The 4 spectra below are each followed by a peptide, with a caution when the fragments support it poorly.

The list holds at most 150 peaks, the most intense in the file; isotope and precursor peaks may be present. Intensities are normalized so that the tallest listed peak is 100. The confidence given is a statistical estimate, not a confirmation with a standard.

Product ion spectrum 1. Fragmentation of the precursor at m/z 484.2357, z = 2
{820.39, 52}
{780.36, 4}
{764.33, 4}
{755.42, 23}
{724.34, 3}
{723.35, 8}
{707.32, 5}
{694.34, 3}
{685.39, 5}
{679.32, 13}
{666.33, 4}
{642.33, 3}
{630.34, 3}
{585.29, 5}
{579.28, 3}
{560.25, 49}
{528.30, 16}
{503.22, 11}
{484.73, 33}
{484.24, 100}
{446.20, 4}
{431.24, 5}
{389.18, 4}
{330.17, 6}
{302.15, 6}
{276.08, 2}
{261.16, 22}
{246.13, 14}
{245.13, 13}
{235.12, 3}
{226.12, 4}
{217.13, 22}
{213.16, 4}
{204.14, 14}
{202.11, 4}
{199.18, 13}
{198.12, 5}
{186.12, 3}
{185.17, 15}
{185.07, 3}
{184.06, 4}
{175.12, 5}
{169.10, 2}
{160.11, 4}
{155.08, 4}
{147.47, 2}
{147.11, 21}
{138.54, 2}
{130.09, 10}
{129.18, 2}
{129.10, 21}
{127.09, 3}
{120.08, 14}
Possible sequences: no peptide assigned

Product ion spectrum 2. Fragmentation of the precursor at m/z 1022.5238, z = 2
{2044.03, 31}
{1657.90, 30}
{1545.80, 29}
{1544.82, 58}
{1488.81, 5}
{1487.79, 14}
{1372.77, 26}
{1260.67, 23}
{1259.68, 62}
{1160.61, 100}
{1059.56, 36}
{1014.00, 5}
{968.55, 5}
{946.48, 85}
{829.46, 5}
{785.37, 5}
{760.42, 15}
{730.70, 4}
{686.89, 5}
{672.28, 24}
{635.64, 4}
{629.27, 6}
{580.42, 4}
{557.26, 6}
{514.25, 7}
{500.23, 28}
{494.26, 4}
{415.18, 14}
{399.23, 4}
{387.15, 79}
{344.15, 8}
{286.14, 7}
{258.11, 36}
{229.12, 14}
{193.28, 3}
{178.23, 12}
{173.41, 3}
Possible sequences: {"DVIGDGDLSRPALVQAMMR": 0.50}
Annotated peaks:
  286.14 internal IGD
  500.23 b5+
  557.26 b6+
  672.28 b7+
  686.89 y12++
  785.37 b8+
  1014.00 precursor-NH3++
  1259.68 y11+
  1372.77 y12+
  1487.79 y13+
  1544.82 y14+
  2044.03 precursor+

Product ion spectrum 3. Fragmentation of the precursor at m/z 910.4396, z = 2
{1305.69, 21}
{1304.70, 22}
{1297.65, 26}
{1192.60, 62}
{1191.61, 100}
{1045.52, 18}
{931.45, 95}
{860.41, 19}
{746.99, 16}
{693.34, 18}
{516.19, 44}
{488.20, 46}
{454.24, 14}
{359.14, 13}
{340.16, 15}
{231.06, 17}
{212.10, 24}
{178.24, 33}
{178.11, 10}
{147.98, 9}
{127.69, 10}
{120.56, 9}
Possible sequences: unassigned

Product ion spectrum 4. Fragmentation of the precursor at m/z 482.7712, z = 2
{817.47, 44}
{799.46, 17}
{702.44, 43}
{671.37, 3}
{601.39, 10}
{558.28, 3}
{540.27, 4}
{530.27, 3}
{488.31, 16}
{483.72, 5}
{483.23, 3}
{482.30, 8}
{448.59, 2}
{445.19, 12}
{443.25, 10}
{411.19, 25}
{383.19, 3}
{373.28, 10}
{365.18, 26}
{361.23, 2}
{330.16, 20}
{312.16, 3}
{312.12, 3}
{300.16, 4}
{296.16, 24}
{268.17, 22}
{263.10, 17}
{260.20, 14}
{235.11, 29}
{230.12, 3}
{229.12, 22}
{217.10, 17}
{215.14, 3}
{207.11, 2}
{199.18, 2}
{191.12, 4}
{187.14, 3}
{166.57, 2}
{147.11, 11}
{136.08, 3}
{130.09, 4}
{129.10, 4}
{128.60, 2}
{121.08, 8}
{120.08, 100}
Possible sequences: {"FDTIDLLK": 0.99}
Calculated monoisotopic mass: 963.5277 Da; Share of listed intensity explained: 70%; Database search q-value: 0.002; Protein: Alpha-ketoglutarate-dependent dioxygenase alkB homolog 4 (LOC113504475, A0A7E5WPD9); Residues: 139-146; Order taken from the database: none
Annotated peaks:
  120.08 Imm-F
  121.08 Imm-F 13C
  129.10 y1-H2O+
  130.09 y1-NH3+
  147.11 y1+
  187.14 internal TI-CO
  215.14 internal TI
  229.12 internal ID
  230.12 internal ID 13C
  235.11 a2+
  260.20 y2+
  263.10 b2+
  330.16 internal DTI
  373.28 y3+
  443.25 internal TIDL
  445.19 internal DTID
  488.31 y4+
  601.39 y5+
  702.44 y6+
  799.46 y7-H2O+
  817.47 y7+

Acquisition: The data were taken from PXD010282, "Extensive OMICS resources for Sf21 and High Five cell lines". The study covers Spodoptera frugiperda and Trichoplusia ni. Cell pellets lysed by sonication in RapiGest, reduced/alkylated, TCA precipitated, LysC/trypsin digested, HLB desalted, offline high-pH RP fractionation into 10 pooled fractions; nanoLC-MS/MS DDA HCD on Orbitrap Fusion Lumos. For digestion, trypsin was used. The peak lists were processed by MaxQuant, which moves fragments of known charge to their 1+ m/z.